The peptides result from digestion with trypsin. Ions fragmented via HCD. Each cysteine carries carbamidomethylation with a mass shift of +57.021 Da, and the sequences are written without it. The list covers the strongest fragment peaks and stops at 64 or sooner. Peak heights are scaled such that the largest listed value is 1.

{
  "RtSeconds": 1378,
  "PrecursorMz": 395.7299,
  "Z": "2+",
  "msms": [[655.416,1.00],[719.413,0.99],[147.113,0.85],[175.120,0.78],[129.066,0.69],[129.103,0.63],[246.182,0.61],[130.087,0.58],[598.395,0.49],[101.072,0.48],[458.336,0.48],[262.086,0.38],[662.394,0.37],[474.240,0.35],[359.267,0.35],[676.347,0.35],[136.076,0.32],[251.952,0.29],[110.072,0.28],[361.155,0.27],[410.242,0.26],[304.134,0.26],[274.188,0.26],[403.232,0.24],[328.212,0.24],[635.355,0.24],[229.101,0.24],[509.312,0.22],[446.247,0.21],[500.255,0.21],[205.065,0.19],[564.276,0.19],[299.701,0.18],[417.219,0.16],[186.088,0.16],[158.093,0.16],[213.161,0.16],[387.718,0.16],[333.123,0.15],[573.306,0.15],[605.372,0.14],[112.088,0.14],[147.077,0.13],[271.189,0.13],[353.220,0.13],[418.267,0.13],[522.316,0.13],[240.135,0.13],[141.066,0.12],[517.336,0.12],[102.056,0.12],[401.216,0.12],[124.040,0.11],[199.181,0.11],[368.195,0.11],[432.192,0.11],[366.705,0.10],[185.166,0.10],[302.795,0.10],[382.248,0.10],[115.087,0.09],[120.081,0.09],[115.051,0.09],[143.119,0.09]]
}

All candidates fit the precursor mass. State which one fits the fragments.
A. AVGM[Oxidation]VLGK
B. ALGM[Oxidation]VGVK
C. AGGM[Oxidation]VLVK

The answer is C. Counting the matched b and y ions gives 3 for A, 3 for B and 11 for C.

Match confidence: confident
Fragment matches:
| m/z | ion |
|---|---|
| 101.072 | a2 |
| 129.066 | b2 |
| 129.103 | y1-18 |
| 130.087 | y1-17 |
| 147.113 | y1 |
| 158.093 | a3 |
| 186.088 | b3 |
| 246.182 | y2 |
| 262.086 | internal-GGM[Oxidation] |
| 304.134 | internal-GM[Oxidation]V |
| 333.123 | b4 |
| 359.267 | y3 |
| 361.155 | internal-GGM[Oxidation]V |
| 368.195 | b5-64 |
| 417.219 | internal-GM[Oxidation]VL |
| 432.192 | b5 |
| 458.336 | y4 |
| 598.395 | y6-64 |
| 605.372 | y5 |
| 655.416 | y7-64 |
| 662.394 | y6 |
| 719.413 | y7 |